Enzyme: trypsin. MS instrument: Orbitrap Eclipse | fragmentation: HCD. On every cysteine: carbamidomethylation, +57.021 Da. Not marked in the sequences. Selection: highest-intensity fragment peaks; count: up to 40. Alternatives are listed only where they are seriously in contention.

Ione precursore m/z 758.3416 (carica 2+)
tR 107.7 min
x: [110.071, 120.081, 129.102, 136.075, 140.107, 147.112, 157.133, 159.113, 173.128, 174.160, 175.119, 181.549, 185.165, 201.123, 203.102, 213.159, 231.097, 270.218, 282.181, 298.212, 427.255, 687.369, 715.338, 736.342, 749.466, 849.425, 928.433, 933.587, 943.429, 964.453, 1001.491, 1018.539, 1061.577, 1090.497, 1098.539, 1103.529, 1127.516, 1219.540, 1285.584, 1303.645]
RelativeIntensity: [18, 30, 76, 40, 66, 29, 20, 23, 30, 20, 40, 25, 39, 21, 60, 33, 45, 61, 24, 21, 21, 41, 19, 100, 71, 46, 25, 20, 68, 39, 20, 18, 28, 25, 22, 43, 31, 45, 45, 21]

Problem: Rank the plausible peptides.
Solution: TEGTYDLPYWDR (firm, 99%)

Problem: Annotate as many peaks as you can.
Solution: 175.119 = y1, 736.342 = y5, 849.425 = y6, 964.453 = y7, 1127.516 = y8, 1285.584 = y10, 231.097 = b2, 203.102 = a2, 136.075 = Imm-Y

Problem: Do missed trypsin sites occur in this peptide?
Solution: Zero.